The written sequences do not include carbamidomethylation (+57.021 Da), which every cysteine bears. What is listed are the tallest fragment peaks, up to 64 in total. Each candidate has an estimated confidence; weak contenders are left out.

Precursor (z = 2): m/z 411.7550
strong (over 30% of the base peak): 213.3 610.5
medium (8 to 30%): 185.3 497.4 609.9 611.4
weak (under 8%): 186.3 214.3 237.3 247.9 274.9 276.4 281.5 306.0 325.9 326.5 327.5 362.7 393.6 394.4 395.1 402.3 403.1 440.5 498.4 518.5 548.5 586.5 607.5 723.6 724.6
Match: VLLGETGK[+6.0201] (fairly confident, 95%)
Formula: C30[13C]6H65N9O12 | Error: +0.1 ppm | Explained intensity: 79% | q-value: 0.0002 | From protein: Small ribosomal subunit protein uS17 (RPS11, P62280) | Location: 23-30 | Taxon: Homo sapiens | Stretches of unproven order: G4-K8
Fragment annotation: 497.4 -> y5; 610.5 -> y6; 306.0 -> y6²⁺; 723.6 -> y7; 213.3 -> b2; 326.5 -> b3; 185.3 -> a2; 498.4 -> y5 13C; 611.4 -> y6 13C; 724.6 -> y7 13C

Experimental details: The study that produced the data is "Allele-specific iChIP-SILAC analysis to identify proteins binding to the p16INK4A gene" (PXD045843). Species: Homo sapiens. Proteins were digested with trypsin. Fragmentation was carried out by CID, with LTQ Orbitrap Velos as the instrument. Low-resolution MS/MS; allow 0.5 m/z on fragment masses.